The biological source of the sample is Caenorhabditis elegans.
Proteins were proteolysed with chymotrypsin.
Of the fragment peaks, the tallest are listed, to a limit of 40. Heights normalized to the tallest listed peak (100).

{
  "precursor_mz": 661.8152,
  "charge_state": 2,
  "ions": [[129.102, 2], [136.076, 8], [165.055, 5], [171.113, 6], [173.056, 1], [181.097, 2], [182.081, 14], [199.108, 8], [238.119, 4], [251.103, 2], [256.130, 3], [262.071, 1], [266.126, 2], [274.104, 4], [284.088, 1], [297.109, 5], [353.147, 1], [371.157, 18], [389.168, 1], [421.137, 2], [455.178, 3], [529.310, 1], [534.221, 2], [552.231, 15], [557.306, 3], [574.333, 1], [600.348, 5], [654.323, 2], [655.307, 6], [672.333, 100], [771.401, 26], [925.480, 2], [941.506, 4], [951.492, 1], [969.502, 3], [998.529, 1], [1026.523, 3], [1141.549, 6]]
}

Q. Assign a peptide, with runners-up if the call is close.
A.
1) RLASEDVPTGDY | firm

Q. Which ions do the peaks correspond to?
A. 672.333 b6, 771.401 b7, 371.157 int(PTGD), 552.231 y5, 182.081 y1, 199.108 int(PT), 136.076 imm Y, 171.113 int(PT-CO), 1141.549 b11, 655.307 b6-NH3, 297.109 y2, 274.104 int(TGD), 941.506 a9, 238.119 int(PTG-H2O), 557.306 b5, 969.502 b9, 455.178 y4, 1026.523 b10, 256.130 int(PTG), 534.221 y5-H2O, 654.323 b6-H2O, 181.097 int(PT-H2O), 998.529 a10, 529.310 a5, 173.056 int(GD), 951.492 b9-H2O

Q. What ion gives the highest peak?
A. The m/z 672.333 peak is b6, meaning the first 6 residues (RLASED), charge 1+.

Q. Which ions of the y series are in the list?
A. y1, y2, y4 and y5.

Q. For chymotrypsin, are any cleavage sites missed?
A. 1: after L2.